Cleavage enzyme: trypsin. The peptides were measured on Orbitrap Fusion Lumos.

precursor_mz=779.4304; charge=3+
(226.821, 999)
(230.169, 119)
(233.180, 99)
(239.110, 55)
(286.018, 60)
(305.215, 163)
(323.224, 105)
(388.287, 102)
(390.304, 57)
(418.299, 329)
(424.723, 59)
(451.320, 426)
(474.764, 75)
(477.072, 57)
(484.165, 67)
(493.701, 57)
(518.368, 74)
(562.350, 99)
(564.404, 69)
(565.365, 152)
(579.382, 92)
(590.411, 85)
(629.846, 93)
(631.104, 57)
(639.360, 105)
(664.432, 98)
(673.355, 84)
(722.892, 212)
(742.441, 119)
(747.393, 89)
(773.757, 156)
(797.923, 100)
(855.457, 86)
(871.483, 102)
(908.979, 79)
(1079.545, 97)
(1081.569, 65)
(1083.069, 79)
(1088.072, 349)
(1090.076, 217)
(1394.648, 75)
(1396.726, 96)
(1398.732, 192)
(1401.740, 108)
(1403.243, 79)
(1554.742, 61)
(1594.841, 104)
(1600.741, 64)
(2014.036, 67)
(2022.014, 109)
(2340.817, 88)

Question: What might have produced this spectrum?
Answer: [+304.2071]-LARFEELNSTEYQK[+304.2071]
Assignment confidence: 99%

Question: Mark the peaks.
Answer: 451.320: y1, 579.382: y2, 742.441: y3, 871.483: y4, 418.299: b1, 323.224: b3++, 639.360: b8++, 1594.841: b11, 797.923: b11++, 562.350: y2-NH3, 390.304: a1, 773.757: precursor-NH3+++, 305.215: intact tag

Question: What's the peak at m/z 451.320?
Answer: The peak at m/z 451.320 is the ion y1, which here means the last residue (K), charge 1+.